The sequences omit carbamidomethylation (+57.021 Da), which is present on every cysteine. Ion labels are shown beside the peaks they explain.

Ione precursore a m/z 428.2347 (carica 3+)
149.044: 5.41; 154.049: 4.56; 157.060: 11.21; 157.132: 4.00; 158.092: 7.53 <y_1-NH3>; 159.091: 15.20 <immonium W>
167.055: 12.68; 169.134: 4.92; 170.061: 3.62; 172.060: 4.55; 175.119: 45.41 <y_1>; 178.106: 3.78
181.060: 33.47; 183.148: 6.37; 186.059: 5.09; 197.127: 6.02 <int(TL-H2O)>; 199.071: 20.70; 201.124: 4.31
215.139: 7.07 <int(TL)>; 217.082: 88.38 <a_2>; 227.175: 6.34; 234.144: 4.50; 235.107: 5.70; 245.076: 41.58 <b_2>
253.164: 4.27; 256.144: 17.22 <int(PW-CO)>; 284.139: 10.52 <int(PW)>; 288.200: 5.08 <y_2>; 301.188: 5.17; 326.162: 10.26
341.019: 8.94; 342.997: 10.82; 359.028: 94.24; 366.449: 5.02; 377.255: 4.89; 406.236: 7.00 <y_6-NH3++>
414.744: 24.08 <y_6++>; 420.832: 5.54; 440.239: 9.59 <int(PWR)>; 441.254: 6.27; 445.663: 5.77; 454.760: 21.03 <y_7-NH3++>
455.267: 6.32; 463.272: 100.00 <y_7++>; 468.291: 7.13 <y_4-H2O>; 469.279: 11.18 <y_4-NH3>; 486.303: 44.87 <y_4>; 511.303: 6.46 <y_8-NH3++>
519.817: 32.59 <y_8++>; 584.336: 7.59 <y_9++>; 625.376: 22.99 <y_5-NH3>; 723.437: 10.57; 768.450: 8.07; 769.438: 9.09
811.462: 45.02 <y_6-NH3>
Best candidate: DELPWRPTLR 99%
Elemental formula: C58H91N17O16 | Precursor mass error: -0.5 ppm | Share of listed intensity explained: 63% | Bonds covered: 7 of 9 | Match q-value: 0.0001 | Protein: Acyl-CoA synthetase short-chain family member 3, mitochondrial (MMYC01_208079, A0A175VYR7) | Position in protein: 210-219 | Organism: Madurella mycetomatis

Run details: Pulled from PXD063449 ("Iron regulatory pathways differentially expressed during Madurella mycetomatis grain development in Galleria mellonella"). This sample is of Madurella mycetomatis origin. Mycelia grown 7 days in iron-deplete medium, ground in liquid nitrogen, SDS lysis, FASP tryptic digest; 250 ng peptides on Dionex RSLCnano with Q Exactive, 2 h 13 min gradient, Top15 DDA; Proteome Discoverer search. Sample conditions: strain: MM55; material: mycelia; treatment: iron limitation; time: 7 days; medium: iron-deplete yeast nitrogen base with glucose and glutamine, pH 6.5; extract: SDS lysate, FASP tryptic digest. Proteins were subjected to digestion with trypsin. Setup: Q Exactive, HCD.